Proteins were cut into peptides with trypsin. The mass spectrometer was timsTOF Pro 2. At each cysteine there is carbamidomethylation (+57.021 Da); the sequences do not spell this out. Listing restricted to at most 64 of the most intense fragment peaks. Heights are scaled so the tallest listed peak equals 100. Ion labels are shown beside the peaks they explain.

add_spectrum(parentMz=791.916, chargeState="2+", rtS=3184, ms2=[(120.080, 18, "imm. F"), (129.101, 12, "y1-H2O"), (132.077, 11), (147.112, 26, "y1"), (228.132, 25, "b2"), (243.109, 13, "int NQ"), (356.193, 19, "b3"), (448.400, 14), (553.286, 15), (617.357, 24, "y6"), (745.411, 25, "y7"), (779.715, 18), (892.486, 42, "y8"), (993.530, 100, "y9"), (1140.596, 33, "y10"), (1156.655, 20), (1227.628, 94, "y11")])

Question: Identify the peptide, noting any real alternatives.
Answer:
* LNQSFTFQASNVVK	secure, 99%